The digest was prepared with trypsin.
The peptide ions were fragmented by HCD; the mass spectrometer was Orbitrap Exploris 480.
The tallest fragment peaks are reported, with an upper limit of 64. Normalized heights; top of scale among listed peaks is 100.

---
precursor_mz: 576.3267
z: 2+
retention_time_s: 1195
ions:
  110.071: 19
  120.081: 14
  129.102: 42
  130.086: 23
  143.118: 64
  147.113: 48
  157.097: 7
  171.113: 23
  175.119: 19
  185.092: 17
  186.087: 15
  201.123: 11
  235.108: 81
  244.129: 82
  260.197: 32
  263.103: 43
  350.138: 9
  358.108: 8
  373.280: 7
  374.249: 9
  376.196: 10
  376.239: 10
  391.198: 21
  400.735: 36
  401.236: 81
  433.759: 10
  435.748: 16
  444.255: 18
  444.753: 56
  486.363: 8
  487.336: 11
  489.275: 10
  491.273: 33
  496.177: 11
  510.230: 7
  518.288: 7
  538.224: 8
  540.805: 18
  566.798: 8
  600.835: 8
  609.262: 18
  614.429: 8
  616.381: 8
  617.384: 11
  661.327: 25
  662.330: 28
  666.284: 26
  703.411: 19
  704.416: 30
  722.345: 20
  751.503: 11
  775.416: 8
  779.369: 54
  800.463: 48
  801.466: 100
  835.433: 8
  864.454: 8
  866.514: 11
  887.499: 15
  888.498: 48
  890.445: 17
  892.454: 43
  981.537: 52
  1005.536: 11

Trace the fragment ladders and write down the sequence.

The precursor has m/z 576.3267 and charge 2+, which gives a neutral mass of 1150.639 Da.

y ions: C-terminus first, starting mass water plus a proton (19.018):
y1 147.113: +128.095 = K
y2 260.197: +113.084 = L/I
y3 373.280: +113.083 = L/I
y4 486.363: +113.083 = L/I
y5 614.429: +128.066 = Q
y7 866.514: +252.085 = possibly D + H (order not shown)
y8 981.537: +115.023 = D
Remaining mass between the last y ion and MH+: 170.11 = possibly A + V, or G + L/I (order not shown)

Take a proton (1.007) as the start and read the b series from the N-terminus:
b2 171.113: +170.106 = possibly A + V, or G + L/I (order not shown)
b 538.224: +367.111 = unidentified residues
b 666.284: +128.060 = Q
b 779.369: +113.085 = L/I
b 892.454: +113.085 = L/I
b 1005.536: +113.082 = L/I
Subtract the last b ion from the whole peptide (MH+, less water): 128.10 = K

Combined: [170.106]D[252.085]QLLLK. These steps give only the mass of each gap. L is written for L/I.

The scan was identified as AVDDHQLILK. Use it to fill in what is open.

The gap of 170.106 is AV, calculated 170.106.
The gap of 252.085 is DH, calculated 252.086.
Peptide mass: 1150.635 Da (calculated).

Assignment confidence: almost certain
Identified fragments: {"imm. H": 110.071, "y1-H2O": 129.102, "y1-NH3": 130.086, "a2": 143.118, "y1": 147.113, "b2": 171.113, "y2": 260.197, "y3": 373.280, "y7²⁺": 433.759, "y4": 486.363, "y8²⁺": 491.273, "int(DDHQ)": 496.177, "a5": 510.230, "b5": 538.224, "y9²⁺": 540.805, "y5": 614.429, "b6": 666.284, "b7": 779.369, "a8": 864.454, "y7": 866.514, "b8": 892.454, "y8": 981.537, "b9": 1005.536}